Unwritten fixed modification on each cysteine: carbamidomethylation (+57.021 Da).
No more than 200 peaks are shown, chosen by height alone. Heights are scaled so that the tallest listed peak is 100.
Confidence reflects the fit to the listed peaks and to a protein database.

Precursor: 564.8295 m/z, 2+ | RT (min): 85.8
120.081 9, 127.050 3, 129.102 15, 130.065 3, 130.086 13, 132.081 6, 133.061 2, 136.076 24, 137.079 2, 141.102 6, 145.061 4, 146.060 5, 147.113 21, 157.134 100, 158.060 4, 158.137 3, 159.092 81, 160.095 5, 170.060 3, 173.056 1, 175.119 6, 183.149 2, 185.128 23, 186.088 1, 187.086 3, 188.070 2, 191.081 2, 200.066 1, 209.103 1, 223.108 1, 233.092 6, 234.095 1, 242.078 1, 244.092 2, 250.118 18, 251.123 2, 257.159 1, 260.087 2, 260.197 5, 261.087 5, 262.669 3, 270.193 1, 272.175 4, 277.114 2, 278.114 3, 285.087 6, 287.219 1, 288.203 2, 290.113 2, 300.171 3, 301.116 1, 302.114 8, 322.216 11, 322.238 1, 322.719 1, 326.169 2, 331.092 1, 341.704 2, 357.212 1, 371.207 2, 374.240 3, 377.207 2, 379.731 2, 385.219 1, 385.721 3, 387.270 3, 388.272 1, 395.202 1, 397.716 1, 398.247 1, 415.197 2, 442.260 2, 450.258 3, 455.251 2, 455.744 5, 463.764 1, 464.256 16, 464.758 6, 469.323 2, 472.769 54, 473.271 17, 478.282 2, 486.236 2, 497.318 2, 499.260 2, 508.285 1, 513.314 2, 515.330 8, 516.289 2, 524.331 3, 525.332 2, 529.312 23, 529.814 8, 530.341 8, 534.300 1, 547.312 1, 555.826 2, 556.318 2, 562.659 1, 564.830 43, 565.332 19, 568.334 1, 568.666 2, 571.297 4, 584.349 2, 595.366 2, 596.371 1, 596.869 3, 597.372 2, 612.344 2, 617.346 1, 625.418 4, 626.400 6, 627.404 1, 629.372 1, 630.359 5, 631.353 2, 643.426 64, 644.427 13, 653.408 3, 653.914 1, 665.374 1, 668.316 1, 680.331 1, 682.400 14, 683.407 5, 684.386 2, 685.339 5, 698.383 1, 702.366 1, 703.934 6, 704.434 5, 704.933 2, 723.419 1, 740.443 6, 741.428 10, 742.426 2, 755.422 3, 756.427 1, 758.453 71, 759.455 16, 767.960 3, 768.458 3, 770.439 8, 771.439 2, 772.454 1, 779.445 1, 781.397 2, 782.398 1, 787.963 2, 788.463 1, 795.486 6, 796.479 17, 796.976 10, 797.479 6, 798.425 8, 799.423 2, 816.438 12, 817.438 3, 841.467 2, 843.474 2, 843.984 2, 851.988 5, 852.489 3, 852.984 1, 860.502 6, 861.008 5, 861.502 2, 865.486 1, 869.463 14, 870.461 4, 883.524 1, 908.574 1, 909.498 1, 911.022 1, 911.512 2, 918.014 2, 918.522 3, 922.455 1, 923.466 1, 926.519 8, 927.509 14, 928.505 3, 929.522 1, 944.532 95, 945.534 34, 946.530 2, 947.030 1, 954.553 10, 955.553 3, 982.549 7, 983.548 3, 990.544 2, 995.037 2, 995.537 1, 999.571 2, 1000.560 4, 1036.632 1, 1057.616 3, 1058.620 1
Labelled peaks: 147.113 y1, 260.197 y2, 374.240 y3, 530.341 y4, 643.426 y5, 322.216 y5^2, 758.453 y6, 379.731 y6^2, 944.532 y7, 472.769 y7^2, 1057.616 y8, 529.312 y8^2, 185.128 b2, 371.207 b3, 486.236 b4, 755.422 b6, 869.463 b7, 982.549 b8, 129.102 y1-H2O, 130.086 y1-NH3, 357.212 y3-NH3, 513.314 y4-NH3, 257.159 y4-NH3^2, 626.400 y5-NH3, 740.443 y6-H2O, 741.428 y6-NH3, 926.519 y7-H2O, 927.509 y7-NH3, 463.764 y7-H2O^2, 464.256 y7-NH3^2, 157.134 a2, 841.467 a7, 954.553 a8, 555.826 precursor-H2O^2, 556.318 precursor-NH3^2, 564.830 precursor^2, 270.193 internal LR, 272.175 internal LW-CO, 300.171 internal LW, 302.114 internal WD, 385.219 internal DLR, 415.197 internal LWD, 497.318 internal LRNL, 499.260 internal DLRN, 571.297 internal WDLR, 159.092 Imm-W, 158.137 a2+i, 160.095 Imm-W+i, 322.719 y5^2+i, 464.758 y7-NH3^2+i, 473.271 y7^2+i, 529.814 y8^2+i, 565.332 precursor^2+i, 627.404 y5-NH3+i, 644.427 y5+i, 742.426 y6-NH3+i, 756.427 b6+i, 759.455 y6+i, 870.461 b7+i, 928.505 y7-NH3+i, 945.534 y7+i, 946.530 y7+2i, 955.553 a8+i, 983.548 b8+i, 1058.620 y8+i
Best match: ALWDLRNLK
Estimated confidence: 99%
Could also be: nothing close
Molecular formula: C52H85N15O13
Precursor mass error: -0.6 ppm
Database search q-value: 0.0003
From protein: Probable histone-binding protein Caf1 (LOC113509042, A0A7E5X604)
Cleavage: one end was not made by the enzyme
Residues the ladder does not order: none

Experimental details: organism=Trichoplusia ni. Sample conditions: strain: High Five cells; material: purified recombinant human UBR4/KCMF1/CALM1 complex with copurified insect proteins; extract: HisTrap affinity and size-exclusion purification. enzyme=trypsin. Run on Orbitrap Exploris 480, fragmented with HCD.